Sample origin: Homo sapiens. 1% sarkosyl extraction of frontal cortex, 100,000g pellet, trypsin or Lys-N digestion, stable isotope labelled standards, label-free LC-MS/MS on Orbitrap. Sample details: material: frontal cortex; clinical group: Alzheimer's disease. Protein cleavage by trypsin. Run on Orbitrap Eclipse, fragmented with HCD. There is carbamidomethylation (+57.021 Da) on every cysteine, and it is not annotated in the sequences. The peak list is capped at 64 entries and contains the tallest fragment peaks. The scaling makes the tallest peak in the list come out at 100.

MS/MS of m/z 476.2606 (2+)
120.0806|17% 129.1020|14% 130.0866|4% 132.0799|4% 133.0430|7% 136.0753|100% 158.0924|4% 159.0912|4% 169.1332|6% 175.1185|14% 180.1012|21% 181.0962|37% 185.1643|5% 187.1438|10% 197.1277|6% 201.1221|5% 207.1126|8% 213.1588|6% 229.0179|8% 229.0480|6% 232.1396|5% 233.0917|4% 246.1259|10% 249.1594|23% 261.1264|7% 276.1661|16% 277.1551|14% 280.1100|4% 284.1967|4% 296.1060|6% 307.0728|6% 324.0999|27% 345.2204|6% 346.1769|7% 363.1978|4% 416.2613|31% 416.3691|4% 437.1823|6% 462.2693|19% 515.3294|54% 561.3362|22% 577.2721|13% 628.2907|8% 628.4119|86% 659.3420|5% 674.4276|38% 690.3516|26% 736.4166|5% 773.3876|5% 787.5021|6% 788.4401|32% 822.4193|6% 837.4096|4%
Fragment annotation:
ion	m/z
y1	175.1185
y2	232.1396
y3	345.2204
y4	416.2613
y5	515.3294
y6	628.4119
y7	788.4401
b2	324.0999
b3	437.1823
y1-NH3	158.0924
a2	296.1060
internal-LV-CO	185.1643
internal-LV	213.1588
internal-LVA	284.1967
imm C(cam)	133.0430
imm Y	136.0753
Call: YCLVAIGR (confidence 0.90)
Mods: only the fixed ones
Precursor mass error: +6.2 ppm
Intensity explained: 49%
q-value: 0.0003
Protein match: Aryl hydrocarbon receptor nuclear translocator 2 (ARNT2, Q9HBZ2)
Residues: 309-316
Species: Homo sapiens
Order taken from the database: none